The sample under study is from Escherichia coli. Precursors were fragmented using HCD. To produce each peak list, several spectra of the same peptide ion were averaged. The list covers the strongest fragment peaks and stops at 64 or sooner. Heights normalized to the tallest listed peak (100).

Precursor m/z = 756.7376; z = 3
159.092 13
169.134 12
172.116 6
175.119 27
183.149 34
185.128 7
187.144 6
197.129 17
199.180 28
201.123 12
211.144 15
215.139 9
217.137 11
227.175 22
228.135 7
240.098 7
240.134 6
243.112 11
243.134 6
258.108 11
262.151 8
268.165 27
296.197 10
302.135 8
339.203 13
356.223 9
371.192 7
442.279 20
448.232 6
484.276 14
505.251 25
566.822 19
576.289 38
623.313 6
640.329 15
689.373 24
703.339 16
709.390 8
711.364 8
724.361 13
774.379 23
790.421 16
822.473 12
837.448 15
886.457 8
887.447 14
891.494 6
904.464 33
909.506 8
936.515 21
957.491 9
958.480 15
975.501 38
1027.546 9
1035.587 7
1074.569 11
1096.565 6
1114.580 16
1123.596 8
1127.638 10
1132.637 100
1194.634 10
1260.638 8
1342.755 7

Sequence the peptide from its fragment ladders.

For precursor m/z 756.7376 and charge 3+: neutral mass 2267.191 Da.

The y ladder begins at 19.018 (water plus a proton) and is read from the C-terminus:
y1 175.119: +156.101 = R
y2 262.151: +87.032 = S
y3 448.232: +186.081 = W
y4 505.251: +57.019 = G
y5 576.289: +71.038 = A
y6 689.373: +113.084 = L/I
y7 790.421: +101.048 = T
y8 904.464: +114.043 = N
y9 975.501: +71.037 = A
y10 1074.569: +99.068 = V
y? 1260.638: +186.069 = perhaps W, or A + D, or E + G (order unknown)
Difference between MH+ and the last y ion: 1007.56 = a stretch of undetermined residues

b-ion series, N-terminus onward, starting at 1.007 (a proton):
b2 227.175: +226.168 = maybe L/I + L/I
b4 484.276: +257.101 = perhaps A + W, or E + Q (order unknown)
b6 709.390: +225.114 = perhaps P + Q (order unknown)
b7 822.473: +113.083 = L/I
b8 909.506: +87.033 = S
b10 1123.596: +214.090 = perhaps D + V (order unknown)
b11 1194.634: +71.038 = A

Between the cleavages of b 909.506 and y 1260.638, by the precursor mass: 99.06 = V
Between the cleavages of b 1123.596 and y 1260.638, by the precursor mass: 115.03 = D

Partial sequence: [226.168][257.101][225.114]LSVDAVANTLAGWSR. Leu and Ile weigh the same, so both are written L.

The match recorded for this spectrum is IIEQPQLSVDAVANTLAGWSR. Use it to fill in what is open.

The gap of 226.168 is II, calculated 226.168.
The gap of 257.101 is EQ, calculated 257.101.
The gap of 225.114 is PQ, calculated 225.111.
The whole peptide comes to 2267.191 Da, against 2267.191 measured.

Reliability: confident
Annotated peaks: immonium W (159.092), y1 (175.119), int LA (185.128), int TL-CO (187.144), int TL-H2O (197.129), a2 (199.180), int LS (201.123), int TL (215.139), b2 (227.175), int EQ-H2O (240.098), int IE (243.134), int EQ (258.108), y2 (262.151), int SVD (302.135), int PQL (339.203), int IEQ (371.192), y3 (448.232), b4 (484.276), y4 (505.251), y5 (576.289), int PQLSVD (640.329), y6 (689.373), b6 (709.390), y7 (790.421), b7 (822.473), y8-H2O (886.457), b8-H2O (891.494), y8 (904.464), b8 (909.506), y9-H2O (957.491), y9-NH3 (958.480), y9 (975.501), y10 (1074.569), b10 (1123.596), b11 (1194.634), y12 (1260.638)